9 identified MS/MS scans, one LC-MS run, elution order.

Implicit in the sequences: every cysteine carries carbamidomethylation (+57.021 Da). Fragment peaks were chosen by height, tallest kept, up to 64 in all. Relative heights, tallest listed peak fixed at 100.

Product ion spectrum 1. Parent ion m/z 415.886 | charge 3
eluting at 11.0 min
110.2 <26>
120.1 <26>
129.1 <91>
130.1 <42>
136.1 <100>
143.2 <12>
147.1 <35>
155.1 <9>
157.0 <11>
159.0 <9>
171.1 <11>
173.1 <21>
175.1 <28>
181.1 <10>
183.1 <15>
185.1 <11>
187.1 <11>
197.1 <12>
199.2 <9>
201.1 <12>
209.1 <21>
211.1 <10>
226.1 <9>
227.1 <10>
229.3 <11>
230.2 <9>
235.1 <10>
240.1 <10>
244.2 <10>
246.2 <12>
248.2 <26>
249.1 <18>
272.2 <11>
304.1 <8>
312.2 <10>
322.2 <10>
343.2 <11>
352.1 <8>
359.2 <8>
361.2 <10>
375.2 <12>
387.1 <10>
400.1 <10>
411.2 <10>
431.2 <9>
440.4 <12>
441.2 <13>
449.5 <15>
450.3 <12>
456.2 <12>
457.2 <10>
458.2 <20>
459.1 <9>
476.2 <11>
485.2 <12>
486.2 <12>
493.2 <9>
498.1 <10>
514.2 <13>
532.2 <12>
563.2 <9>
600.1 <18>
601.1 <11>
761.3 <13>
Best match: KEQSEVSVSPR (prob. 90%); YLAHSSEPITK (prob. 5%)
More than one peptide fits the precursor and some of the fragments.
Elemental formula: C51H88N16O20; Calculated mass: 1244.6361 Da; Intensity explained: 9%
What each peak is, taking the likeliest candidate:
110.2 <26> unassigned
120.1 <26> unassigned
129.1 <91> unassigned
130.1 <42> unassigned
136.1 <100> unassigned
143.2 <12> unassigned
147.1 <35> unassigned
155.1 <9> unassigned
157.0 <11> unassigned
159.0 <9> unassigned
171.1 <11> unassigned
173.1 <21> unassigned
175.1 <28> y(1)
181.1 <10> unassigned
183.1 <15> unassigned
185.1 <11> unassigned
187.1 <11> unassigned
197.1 <12> unassigned
199.2 <9> unassigned
201.1 <12> unassigned
209.1 <21> unassigned
211.1 <10> unassigned
226.1 <9> unassigned
227.1 <10> unassigned
229.3 <11> unassigned
230.2 <9> unassigned
235.1 <10> unassigned
240.1 <10> b(2)-H2O
244.2 <10> unassigned
246.2 <12> unassigned
248.2 <26> unassigned
249.1 <18> unassigned
272.2 <11> y(2)
304.1 <8> unassigned
312.2 <10> unassigned
322.2 <10> unassigned
343.2 <11> unassigned
352.1 <8> unassigned
359.2 <8> y(3)
361.2 <10> unassigned
375.2 <12> unassigned
387.1 <10> y(7)²⁺
400.1 <10> unassigned
411.2 <10> unassigned
431.2 <9> unassigned
440.4 <12> unassigned
441.2 <13> unassigned
449.5 <15> unassigned
450.3 <12> unassigned
456.2 <12> unassigned
457.2 <10> unassigned
458.2 <20> y(4)
459.1 <9> unassigned
476.2 <11> unassigned
485.2 <12> unassigned
486.2 <12> unassigned
493.2 <9> unassigned
498.1 <10> unassigned
514.2 <13> unassigned
532.2 <12> unassigned
563.2 <9> unassigned
600.1 <18> unassigned
601.1 <11> unassigned
761.3 <13> unassigned

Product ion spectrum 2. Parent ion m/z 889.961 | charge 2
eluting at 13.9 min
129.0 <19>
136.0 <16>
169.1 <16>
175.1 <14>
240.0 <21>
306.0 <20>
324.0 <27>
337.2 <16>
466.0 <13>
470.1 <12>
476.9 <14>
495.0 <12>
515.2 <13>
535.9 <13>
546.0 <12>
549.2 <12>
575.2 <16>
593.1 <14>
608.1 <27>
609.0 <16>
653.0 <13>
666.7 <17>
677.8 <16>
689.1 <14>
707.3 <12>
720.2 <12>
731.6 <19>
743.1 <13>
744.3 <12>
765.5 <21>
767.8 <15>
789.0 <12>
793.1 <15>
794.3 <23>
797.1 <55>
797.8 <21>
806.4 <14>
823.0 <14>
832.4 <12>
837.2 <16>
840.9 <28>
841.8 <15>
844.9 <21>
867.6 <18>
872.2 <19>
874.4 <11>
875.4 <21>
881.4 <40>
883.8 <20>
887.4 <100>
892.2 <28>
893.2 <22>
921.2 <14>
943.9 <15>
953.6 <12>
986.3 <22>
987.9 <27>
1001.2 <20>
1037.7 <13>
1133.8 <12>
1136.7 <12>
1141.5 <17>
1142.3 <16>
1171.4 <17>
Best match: SVHGNLNAVPTATSTPGR (prob. 90%)
Elemental formula: C74H123N25O26; Calculated mass: 1777.9071 Da; Intensity explained: 31%
What each peak is:
129.0 <19> unassigned
136.0 <16> unassigned
169.1 <16> unassigned
175.1 <14> y(1)
240.0 <21> unassigned
306.0 <20> b(3)-H2O
324.0 <27> b(3)
337.2 <16> unassigned
466.0 <13> unassigned
470.1 <12> unassigned
476.9 <14> unassigned
495.0 <12> b(5)
515.2 <13> unassigned
535.9 <13> unassigned
546.0 <12> unassigned
549.2 <12> unassigned
575.2 <16> unassigned
593.1 <14> unassigned
608.1 <27> b(6)
609.0 <16> unassigned
653.0 <13> unassigned
666.7 <17> unassigned
677.8 <16> unassigned
689.1 <14> y(7)
707.3 <12> unassigned
720.2 <12> unassigned
731.6 <19> unassigned
743.1 <13> unassigned
744.3 <12> unassigned
765.5 <21> unassigned
767.8 <15> unassigned
789.0 <12> unassigned
793.1 <15> b(8)
794.3 <23> unassigned
797.1 <55> y(16)²⁺
797.8 <21> unassigned
806.4 <14> unassigned
823.0 <14> unassigned
832.4 <12> unassigned
837.2 <16> unassigned
840.9 <28> unassigned
841.8 <15> unassigned
844.9 <21> unassigned
867.6 <18> unassigned
872.2 <19> unassigned
874.4 <11> unassigned
875.4 <21> b(9)-NH3
881.4 <40> unassigned
883.8 <20> unassigned
887.4 <100> y(9)
892.2 <28> b(9)
893.2 <22> unassigned
921.2 <14> unassigned
943.9 <15> unassigned
953.6 <12> unassigned
986.3 <22> y(10)
987.9 <27> unassigned
1001.2 <20> unassigned
1037.7 <13> unassigned
1133.8 <12> unassigned
1136.7 <12> unassigned
1141.5 <17> unassigned
1142.3 <16> unassigned
1171.4 <17> y(12)

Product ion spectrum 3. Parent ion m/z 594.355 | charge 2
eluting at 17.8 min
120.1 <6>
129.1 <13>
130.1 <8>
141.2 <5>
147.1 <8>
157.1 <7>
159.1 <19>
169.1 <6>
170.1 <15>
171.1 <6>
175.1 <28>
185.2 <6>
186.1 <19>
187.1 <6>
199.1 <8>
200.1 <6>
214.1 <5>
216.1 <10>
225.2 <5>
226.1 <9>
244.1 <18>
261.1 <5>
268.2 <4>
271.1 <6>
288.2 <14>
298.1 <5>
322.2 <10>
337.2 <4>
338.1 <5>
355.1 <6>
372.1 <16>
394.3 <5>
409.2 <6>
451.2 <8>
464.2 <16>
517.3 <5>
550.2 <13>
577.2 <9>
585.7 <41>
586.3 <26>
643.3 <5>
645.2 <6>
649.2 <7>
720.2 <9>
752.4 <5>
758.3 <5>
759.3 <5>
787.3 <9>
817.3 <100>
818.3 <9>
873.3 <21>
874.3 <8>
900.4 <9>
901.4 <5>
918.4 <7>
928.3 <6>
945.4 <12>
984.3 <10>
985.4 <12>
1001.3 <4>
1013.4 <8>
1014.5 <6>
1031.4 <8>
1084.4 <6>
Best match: RLFQGNALLR (prob. 99%)
Elemental formula: C53H90N18O13; Calculated mass: 1186.6935 Da; Intensity explained: 28%
What each peak is:
120.1 <6> imm(F)
129.1 <13> a(1)
130.1 <8> unassigned
141.2 <5> unassigned
147.1 <8> unassigned
157.1 <7> y(1)-H2O
159.1 <19> unassigned
169.1 <6> unassigned
170.1 <15> unassigned
171.1 <6> unassigned
175.1 <28> y(1)
185.2 <6> unassigned
186.1 <19> unassigned
187.1 <6> unassigned
199.1 <8> unassigned
200.1 <6> unassigned
214.1 <5> unassigned
216.1 <10> unassigned
225.2 <5> unassigned
226.1 <9> unassigned
244.1 <18> unassigned
261.1 <5> unassigned
268.2 <4> unassigned
271.1 <6> y(2)-NH3
288.2 <14> y(2)
298.1 <5> unassigned
322.2 <10> y(6)²⁺
337.2 <4> unassigned
338.1 <5> unassigned
355.1 <6> unassigned
372.1 <16> unassigned
394.3 <5> unassigned
409.2 <6> unassigned
451.2 <8> unassigned
464.2 <16> unassigned
517.3 <5> a(4)
550.2 <13> unassigned
577.2 <9> unassigned
585.7 <41> parent-H2O²⁺
586.3 <26> y(5)
643.3 <5> y(6)
645.2 <6> unassigned
649.2 <7> unassigned
720.2 <9> unassigned
752.4 <5> unassigned
758.3 <5> unassigned
759.3 <5> unassigned
787.3 <9> b(7)
817.3 <100> unassigned
818.3 <9> unassigned
873.3 <21> unassigned
874.3 <8> unassigned
900.4 <9> b(8)
901.4 <5> unassigned
918.4 <7> y(8)
928.3 <6> unassigned
945.4 <12> unassigned
984.3 <10> unassigned
985.4 <12> unassigned
1001.3 <4> unassigned
1013.4 <8> b(9)
1014.5 <6> unassigned
1031.4 <8> unassigned
1084.4 <6> unassigned

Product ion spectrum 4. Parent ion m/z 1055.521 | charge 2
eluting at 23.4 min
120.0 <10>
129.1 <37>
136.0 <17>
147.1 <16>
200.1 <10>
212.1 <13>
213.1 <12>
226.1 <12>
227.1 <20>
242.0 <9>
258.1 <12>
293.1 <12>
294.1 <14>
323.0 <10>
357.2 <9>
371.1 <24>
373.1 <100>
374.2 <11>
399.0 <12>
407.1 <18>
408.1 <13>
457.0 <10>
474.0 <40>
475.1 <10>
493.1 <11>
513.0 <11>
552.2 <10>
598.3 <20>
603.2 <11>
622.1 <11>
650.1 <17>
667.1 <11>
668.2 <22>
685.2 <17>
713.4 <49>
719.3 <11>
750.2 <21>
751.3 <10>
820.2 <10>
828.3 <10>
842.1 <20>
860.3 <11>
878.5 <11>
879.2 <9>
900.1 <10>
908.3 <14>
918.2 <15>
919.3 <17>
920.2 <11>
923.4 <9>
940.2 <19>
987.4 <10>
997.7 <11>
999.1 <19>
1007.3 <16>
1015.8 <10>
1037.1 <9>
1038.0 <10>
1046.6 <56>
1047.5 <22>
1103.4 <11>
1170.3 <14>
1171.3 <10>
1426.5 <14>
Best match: KLEQVDNLYQEFETPEK (prob. 99%)
Elemental formula: C94H144N22O33; Calculated mass: 2109.0266 Da; Intensity explained: 53%
What each peak is:
120.0 <10> imm(F)
129.1 <37> y(1)-H2O
136.0 <17> imm(Y)
147.1 <16> y(1)
200.1 <10> unassigned
212.1 <13> unassigned
213.1 <12> unassigned
226.1 <12> unassigned
227.1 <20> unassigned
242.0 <9> b(2)
258.1 <12> y(2)-H2O
293.1 <12> unassigned
294.1 <14> unassigned
323.0 <10> unassigned
357.2 <9> unassigned
371.1 <24> b(3)
373.1 <100> y(3)
374.2 <11> y(3) iso1
399.0 <12> unassigned
407.1 <18> unassigned
408.1 <13> unassigned
457.0 <10> unassigned
474.0 <40> y(4)
475.1 <10> y(4) iso1
493.1 <11> unassigned
513.0 <11> unassigned
552.2 <10> unassigned
598.3 <20> b(5)
603.2 <11> y(5)
622.1 <11> unassigned
650.1 <17> unassigned
667.1 <11> unassigned
668.2 <22> unassigned
685.2 <17> a(6)
713.4 <49> b(6)
719.3 <11> unassigned
750.2 <21> y(6)
751.3 <10> y(6) iso1
820.2 <10> unassigned
828.3 <10> unassigned
842.1 <20> unassigned
860.3 <11> unassigned
878.5 <11> unassigned
879.2 <9> y(7)
900.1 <10> unassigned
908.3 <14> unassigned
918.2 <15> unassigned
919.3 <17> unassigned
920.2 <11> unassigned
923.4 <9> b(8)-NH3
940.2 <19> b(8)
987.4 <10> unassigned
997.7 <11> unassigned
999.1 <19> unassigned
1007.3 <16> y(8)
1015.8 <10> unassigned
1037.1 <9> unassigned
1038.0 <10> unassigned
1046.6 <56> parent-H2O²⁺
1047.5 <22> unassigned
1103.4 <11> b(9)
1170.3 <14> y(9)
1171.3 <10> y(9) iso1
1426.5 <14> unassigned

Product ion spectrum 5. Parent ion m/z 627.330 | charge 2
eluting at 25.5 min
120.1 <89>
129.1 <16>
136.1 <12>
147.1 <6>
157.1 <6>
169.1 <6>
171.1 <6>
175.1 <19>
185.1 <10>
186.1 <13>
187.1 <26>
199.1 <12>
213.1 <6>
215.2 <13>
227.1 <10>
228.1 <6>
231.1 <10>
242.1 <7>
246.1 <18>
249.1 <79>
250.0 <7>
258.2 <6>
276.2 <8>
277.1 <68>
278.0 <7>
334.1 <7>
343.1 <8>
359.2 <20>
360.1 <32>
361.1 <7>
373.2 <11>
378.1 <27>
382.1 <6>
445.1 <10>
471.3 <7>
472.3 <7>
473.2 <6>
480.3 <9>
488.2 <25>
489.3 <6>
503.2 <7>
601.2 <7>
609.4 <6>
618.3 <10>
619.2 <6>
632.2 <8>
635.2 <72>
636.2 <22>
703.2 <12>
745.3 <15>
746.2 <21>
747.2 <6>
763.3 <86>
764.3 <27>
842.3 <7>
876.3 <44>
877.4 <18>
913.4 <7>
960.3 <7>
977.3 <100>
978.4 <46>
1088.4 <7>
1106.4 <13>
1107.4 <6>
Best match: FETLQFEIAR (prob. 99%)
Elemental formula: C58H88N14O17; Calculated mass: 1252.6452 Da; Intensity explained: 67%
What each peak is:
120.1 <89> unassigned
129.1 <16> unassigned
136.1 <12> unassigned
147.1 <6> unassigned
157.1 <6> y(1)-H2O
169.1 <6> unassigned
171.1 <6> unassigned
175.1 <19> y(1)
185.1 <10> unassigned
186.1 <13> unassigned
187.1 <26> unassigned
199.1 <12> unassigned
213.1 <6> unassigned
215.2 <13> unassigned
227.1 <10> unassigned
228.1 <6> unassigned
231.1 <10> unassigned
242.1 <7> unassigned
246.1 <18> y(2)
249.1 <79> a(2)
250.0 <7> unassigned
258.2 <6> unassigned
276.2 <8> unassigned
277.1 <68> b(2)
278.0 <7> unassigned
334.1 <7> unassigned
343.1 <8> unassigned
359.2 <20> y(3)
360.1 <32> b(3)-H2O
361.1 <7> b(3)-H2O iso1
373.2 <11> y(6)-H2O²⁺
378.1 <27> b(3)
382.1 <6> y(6)²⁺
445.1 <10> unassigned
471.3 <7> y(4)-NH3
472.3 <7> unassigned
473.2 <6> unassigned
480.3 <9> y(8)-H2O²⁺
488.2 <25> y(4)
489.3 <6> unassigned
503.2 <7> unassigned
601.2 <7> b(5)-H2O
609.4 <6> unassigned
618.3 <10> unassigned
619.2 <6> unassigned
632.2 <8> unassigned
635.2 <72> y(5)
636.2 <22> y(5) iso1
703.2 <12> unassigned
745.3 <15> y(6)-H2O
746.2 <21> y(6)-NH3
747.2 <6> y(6)-NH3 iso1
763.3 <86> y(6)
764.3 <27> y(6) iso1
842.3 <7> unassigned
876.3 <44> y(7)
877.4 <18> unassigned
913.4 <7> unassigned
960.3 <7> y(8)-NH3
977.3 <100> y(8)
978.4 <46> y(8) iso1
1088.4 <7> y(9)-H2O
1106.4 <13> y(9)
1107.4 <6> y(9) iso1

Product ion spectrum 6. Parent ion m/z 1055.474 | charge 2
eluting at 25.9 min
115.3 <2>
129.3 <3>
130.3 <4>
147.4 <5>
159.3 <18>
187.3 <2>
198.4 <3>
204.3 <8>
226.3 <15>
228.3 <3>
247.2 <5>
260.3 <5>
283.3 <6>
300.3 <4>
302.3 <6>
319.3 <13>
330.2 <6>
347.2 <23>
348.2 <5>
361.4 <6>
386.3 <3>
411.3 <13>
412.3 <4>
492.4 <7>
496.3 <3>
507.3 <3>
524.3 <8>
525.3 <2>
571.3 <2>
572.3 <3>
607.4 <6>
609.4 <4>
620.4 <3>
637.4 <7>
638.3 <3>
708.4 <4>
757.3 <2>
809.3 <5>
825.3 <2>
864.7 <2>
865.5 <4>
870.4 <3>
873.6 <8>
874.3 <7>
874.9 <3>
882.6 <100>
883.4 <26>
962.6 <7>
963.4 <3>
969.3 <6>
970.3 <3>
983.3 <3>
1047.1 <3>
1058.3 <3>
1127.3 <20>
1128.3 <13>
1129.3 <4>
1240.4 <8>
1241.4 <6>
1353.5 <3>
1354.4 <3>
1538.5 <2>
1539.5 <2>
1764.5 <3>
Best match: WCPQGQLLASCSDDMTLK (prob. 99%)
Elemental formula: C88H140N24O30S3; Calculated mass: 2108.9329 Da; Intensity explained: 54%
What each peak is:
115.3 <2> unassigned
129.3 <3> y(1)-H2O
130.3 <4> y(1)-NH3
147.4 <5> y(1)
159.3 <18> unassigned
187.3 <2> unassigned
198.4 <3> unassigned
204.3 <8> unassigned
226.3 <15> unassigned
228.3 <3> unassigned
247.2 <5> unassigned
260.3 <5> y(2)
283.3 <6> unassigned
300.3 <4> unassigned
302.3 <6> unassigned
319.3 <13> a(2)
330.2 <6> unassigned
347.2 <23> b(2)
348.2 <5> unassigned
361.4 <6> y(3)
386.3 <3> unassigned
411.3 <13> unassigned
412.3 <4> unassigned
492.4 <7> y(4)
496.3 <3> unassigned
507.3 <3> unassigned
524.3 <8> unassigned
525.3 <2> unassigned
571.3 <2> unassigned
572.3 <3> b(4)
607.4 <6> y(5)
609.4 <4> unassigned
620.4 <3> unassigned
637.4 <7> unassigned
638.3 <3> unassigned
708.4 <4> unassigned
757.3 <2> b(6)
809.3 <5> y(7)
825.3 <2> unassigned
864.7 <2> unassigned
865.5 <4> unassigned
870.4 <3> b(7)
873.6 <8> y(16)-H2O²⁺
874.3 <7> unassigned
874.9 <3> unassigned
882.6 <100> y(16)²⁺
883.4 <26> unassigned
962.6 <7> y(17)²⁺
963.4 <3> unassigned
969.3 <6> y(8)
970.3 <3> y(8) iso1
983.3 <3> unassigned
1047.1 <3> unassigned
1058.3 <3> unassigned
1127.3 <20> y(10)
1128.3 <13> y(10) iso1
1129.3 <4> unassigned
1240.4 <8> y(11)
1241.4 <6> y(11) iso1
1353.5 <3> unassigned
1354.4 <3> unassigned
1538.5 <2> unassigned
1539.5 <2> unassigned
1764.5 <3> unassigned

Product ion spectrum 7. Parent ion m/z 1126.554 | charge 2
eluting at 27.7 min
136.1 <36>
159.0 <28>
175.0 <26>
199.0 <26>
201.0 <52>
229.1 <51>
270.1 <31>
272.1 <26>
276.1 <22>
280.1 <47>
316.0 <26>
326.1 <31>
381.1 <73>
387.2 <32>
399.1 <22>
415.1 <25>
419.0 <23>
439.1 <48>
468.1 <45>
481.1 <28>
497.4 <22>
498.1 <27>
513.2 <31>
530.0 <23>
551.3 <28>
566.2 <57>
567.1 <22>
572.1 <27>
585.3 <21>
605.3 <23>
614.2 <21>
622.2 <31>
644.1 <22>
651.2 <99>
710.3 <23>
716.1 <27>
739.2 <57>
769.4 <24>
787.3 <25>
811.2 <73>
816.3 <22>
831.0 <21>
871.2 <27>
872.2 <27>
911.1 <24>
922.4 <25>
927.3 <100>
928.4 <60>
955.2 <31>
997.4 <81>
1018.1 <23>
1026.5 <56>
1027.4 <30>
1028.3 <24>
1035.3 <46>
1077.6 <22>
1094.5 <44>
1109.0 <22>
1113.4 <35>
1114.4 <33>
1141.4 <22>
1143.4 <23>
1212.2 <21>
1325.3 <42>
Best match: LSPTVTNTITVQWCPDYTR (prob. 99%)
Elemental formula: C99H154N26O32S; Calculated mass: 2251.0943 Da; Intensity explained: 39%
What each peak is:
136.1 <36> imm(Y)
159.0 <28> imm(W)
175.0 <26> y(1)
199.0 <26> unassigned
201.0 <52> b(2)
229.1 <51> unassigned
270.1 <31> a(3)
272.1 <26> unassigned
276.1 <22> y(2)
280.1 <47> b(3)-H2O
316.0 <26> unassigned
326.1 <31> unassigned
381.1 <73> b(4)-H2O
387.2 <32> unassigned
399.1 <22> b(4)
415.1 <25> unassigned
419.0 <23> unassigned
439.1 <48> y(3)
468.1 <45> unassigned
481.1 <28> unassigned
497.4 <22> unassigned
498.1 <27> b(5)
513.2 <31> unassigned
530.0 <23> unassigned
551.3 <28> unassigned
566.2 <57> unassigned
567.1 <22> unassigned
572.1 <27> unassigned
585.3 <21> unassigned
605.3 <23> unassigned
614.2 <21> unassigned
622.2 <31> unassigned
644.1 <22> unassigned
651.2 <99> y(5)
710.3 <23> unassigned
716.1 <27> unassigned
739.2 <57> unassigned
769.4 <24> unassigned
787.3 <25> unassigned
811.2 <73> y(6)
816.3 <22> unassigned
831.0 <21> unassigned
871.2 <27> unassigned
872.2 <27> unassigned
911.1 <24> unassigned
922.4 <25> unassigned
927.3 <100> b(9) or y(15)²⁺
928.4 <60> unassigned
955.2 <31> unassigned
997.4 <81> y(7)
1018.1 <23> unassigned
1026.5 <56> y(17)²⁺
1027.4 <30> unassigned
1028.3 <24> unassigned
1035.3 <46> unassigned
1077.6 <22> unassigned
1094.5 <44> unassigned
1109.0 <22> unassigned
1113.4 <35> unassigned
1114.4 <33> unassigned
1141.4 <22> unassigned
1143.4 <23> unassigned
1212.2 <21> unassigned
1325.3 <42> y(10)

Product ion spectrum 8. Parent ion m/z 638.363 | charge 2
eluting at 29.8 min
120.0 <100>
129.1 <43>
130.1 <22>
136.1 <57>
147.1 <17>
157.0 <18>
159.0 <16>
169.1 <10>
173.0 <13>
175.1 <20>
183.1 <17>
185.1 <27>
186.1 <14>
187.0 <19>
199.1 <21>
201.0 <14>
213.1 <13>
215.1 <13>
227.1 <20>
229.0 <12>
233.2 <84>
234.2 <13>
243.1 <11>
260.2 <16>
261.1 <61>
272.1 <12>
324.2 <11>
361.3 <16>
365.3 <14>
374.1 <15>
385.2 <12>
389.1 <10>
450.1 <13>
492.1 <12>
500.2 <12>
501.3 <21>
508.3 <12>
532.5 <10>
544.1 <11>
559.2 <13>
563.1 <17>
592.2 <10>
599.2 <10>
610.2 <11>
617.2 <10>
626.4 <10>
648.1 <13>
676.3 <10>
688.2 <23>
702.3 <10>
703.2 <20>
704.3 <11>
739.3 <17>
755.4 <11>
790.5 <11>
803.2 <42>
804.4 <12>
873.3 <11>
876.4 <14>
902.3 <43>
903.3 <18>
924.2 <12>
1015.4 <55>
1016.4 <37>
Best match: FLLVDEGLELK (prob. 99%)
Elemental formula: C60H98N12O18; Calculated mass: 1274.7122 Da; Intensity explained: 37%
What each peak is:
120.0 <100> unassigned
129.1 <43> y(1)-H2O
130.1 <22> unassigned
136.1 <57> unassigned
147.1 <17> y(1)
157.0 <18> unassigned
159.0 <16> unassigned
169.1 <10> unassigned
173.0 <13> unassigned
175.1 <20> unassigned
183.1 <17> unassigned
185.1 <27> unassigned
186.1 <14> unassigned
187.0 <19> unassigned
199.1 <21> unassigned
201.0 <14> unassigned
213.1 <13> unassigned
215.1 <13> unassigned
227.1 <20> unassigned
229.0 <12> unassigned
233.2 <84> a(2)
234.2 <13> unassigned
243.1 <11> b(2)-H2O or y(2)-NH3
260.2 <16> y(2)
261.1 <61> b(2)
272.1 <12> unassigned
324.2 <11> unassigned
361.3 <16> unassigned
365.3 <14> unassigned
374.1 <15> b(3)
385.2 <12> unassigned
389.1 <10> y(3)
450.1 <13> unassigned
492.1 <12> unassigned
500.2 <12> unassigned
501.3 <21> unassigned
508.3 <12> y(9)²⁺
532.5 <10> unassigned
544.1 <11> unassigned
559.2 <13> y(5)
563.1 <17> unassigned
592.2 <10> unassigned
599.2 <10> unassigned
610.2 <11> unassigned
617.2 <10> unassigned
626.4 <10> unassigned
648.1 <13> unassigned
676.3 <10> unassigned
688.2 <23> y(6)
702.3 <10> unassigned
703.2 <20> unassigned
704.3 <11> unassigned
739.3 <17> unassigned
755.4 <11> unassigned
790.5 <11> unassigned
803.2 <42> y(7)
804.4 <12> y(7) iso1
873.3 <11> unassigned
876.4 <14> unassigned
902.3 <43> y(8)
903.3 <18> y(8) iso1
924.2 <12> unassigned
1015.4 <55> y(9)
1016.4 <37> unassigned

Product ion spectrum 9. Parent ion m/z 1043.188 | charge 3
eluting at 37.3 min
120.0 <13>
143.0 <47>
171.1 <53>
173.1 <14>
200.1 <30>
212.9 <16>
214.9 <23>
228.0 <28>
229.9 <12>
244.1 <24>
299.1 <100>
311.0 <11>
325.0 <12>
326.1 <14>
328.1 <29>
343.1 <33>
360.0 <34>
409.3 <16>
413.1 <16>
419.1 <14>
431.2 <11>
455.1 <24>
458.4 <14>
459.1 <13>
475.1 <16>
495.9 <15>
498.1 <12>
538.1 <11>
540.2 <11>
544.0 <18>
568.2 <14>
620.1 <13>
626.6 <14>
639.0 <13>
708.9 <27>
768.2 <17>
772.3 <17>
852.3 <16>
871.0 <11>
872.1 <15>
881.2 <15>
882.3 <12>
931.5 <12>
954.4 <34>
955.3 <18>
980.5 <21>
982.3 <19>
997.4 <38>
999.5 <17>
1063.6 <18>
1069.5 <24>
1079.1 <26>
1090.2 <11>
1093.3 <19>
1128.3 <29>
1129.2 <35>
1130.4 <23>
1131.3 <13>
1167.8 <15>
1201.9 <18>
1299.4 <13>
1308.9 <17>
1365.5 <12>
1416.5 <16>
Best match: AVQVDPDFVYSYTLLGHELVLTEEFDK (prob. 99%)
Elemental formula: C145H215N31O46; Calculated mass: 3126.5437 Da; Intensity explained: 39%
What each peak is:
120.0 <13> imm(F)
143.0 <47> a(2)
171.1 <53> b(2)
173.1 <14> unassigned
200.1 <30> unassigned
212.9 <16> unassigned
214.9 <23> unassigned
228.0 <28> unassigned
229.9 <12> unassigned
244.1 <24> y(2)-H2O
299.1 <100> b(3)
311.0 <11> unassigned
325.0 <12> unassigned
326.1 <14> unassigned
328.1 <29> unassigned
343.1 <33> unassigned
360.0 <34> unassigned
409.3 <16> y(3)
413.1 <16> unassigned
419.1 <14> unassigned
431.2 <11> unassigned
455.1 <24> unassigned
458.4 <14> unassigned
459.1 <13> unassigned
475.1 <16> unassigned
495.9 <15> unassigned
498.1 <12> unassigned
538.1 <11> y(4)
540.2 <11> unassigned
544.0 <18> unassigned
568.2 <14> unassigned
620.1 <13> unassigned
626.6 <14> unassigned
639.0 <13> unassigned
708.9 <27> y(12)²⁺
768.2 <17> y(6)
772.3 <17> unassigned
852.3 <16> unassigned
871.0 <11> unassigned
872.1 <15> unassigned
881.2 <15> y(7)
882.3 <12> unassigned
931.5 <12> unassigned
954.4 <34> y(16)²⁺ or b(9)-NH3
955.3 <18> unassigned
980.5 <21> y(8)
982.3 <19> unassigned
997.4 <38> y(17)²⁺
999.5 <17> unassigned
1063.6 <18> unassigned
1069.5 <24> unassigned
1079.1 <26> y(18)²⁺
1090.2 <11> unassigned
1093.3 <19> y(9)
1128.3 <29> unassigned
1129.2 <35> unassigned
1130.4 <23> unassigned
1131.3 <13> unassigned
1167.8 <15> unassigned
1201.9 <18> y(20)²⁺
1299.4 <13> unassigned
1308.9 <17> unassigned
1365.5 <12> y(23)²⁺
1416.5 <16> y(12)

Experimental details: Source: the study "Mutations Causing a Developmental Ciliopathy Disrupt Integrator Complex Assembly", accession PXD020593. Species listed for the study: Drosophila melanogaster and Homo sapiens. Recorded for this sample: strain: S2. Proteins were subjected to digestion with trypsin. Data acquired on Orbitrap Fusion. MS2 resolution: low (0.5 m/z tolerance).